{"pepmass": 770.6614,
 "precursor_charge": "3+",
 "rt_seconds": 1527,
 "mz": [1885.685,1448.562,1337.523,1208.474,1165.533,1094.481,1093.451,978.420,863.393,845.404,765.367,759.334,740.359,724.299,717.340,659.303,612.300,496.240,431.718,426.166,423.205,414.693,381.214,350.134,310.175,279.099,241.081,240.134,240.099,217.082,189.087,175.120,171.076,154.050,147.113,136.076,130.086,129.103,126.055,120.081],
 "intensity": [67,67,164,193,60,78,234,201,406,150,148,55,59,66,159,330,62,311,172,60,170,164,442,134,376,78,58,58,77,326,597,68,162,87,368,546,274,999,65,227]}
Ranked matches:
#1 SEKKEDQQEDDDGFYDAYK, 99%
Modifications: none; Chemical formula: C98H140N24O41; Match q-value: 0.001; Observed mass: 2308.962 Da; Order taken from the database: S1-E2, K3-D6, G13-F14
Fragment ions:
  147.113 y1
  310.175 y2
  381.214 y3
  496.240 y4
  659.303 y5
  863.393 y7
  978.420 y8
  1093.451 y9
  1208.474 y10
  1337.523 y11
  217.082 b2
  717.340 b6
  845.404 b7
  423.205 b7^2
  724.299 b12^2
  129.103 y1-H2O
  130.086 y1-NH3
  1448.562 y12-NH3
  414.693 b7-NH3^2
  189.087 a2
  279.099 int. YD
  350.134 int. YDA
  426.166 int. FYD
  120.081 F immonium
  136.076 Y immonium

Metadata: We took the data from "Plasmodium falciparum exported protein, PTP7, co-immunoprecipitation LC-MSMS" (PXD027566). Material from Plasmodium falciparum 3D7 was analysed. The study characterises PTP7 (PF3D7_0301700), an exported Plasmodium falciparum protein at the Maurer's clefts involved in trafficking the virulence protein EMP1 to the red blood cell surface. GFP-tagged PTP7 was immunoprecipitated from infected red blood cell lysates with GFP-Trap and co-purifying proteins were identified by LC-MS/MS. Recorded for this sample: material: infected red blood cells, mid-trophozoite stage; genotype: PTP7-GFP endogenous tag; treatment: GFP-Trap pull-down of PTP7-GFP; time: mid-trophozoite stage; medium: RPMI 1640 with human serum and AlbuMAX II, human red blood cells; extract: co-immunoprecipitation eluate (GFP-Trap). Protease used: trypsin. MS/MS acquired on Q Exactive HF.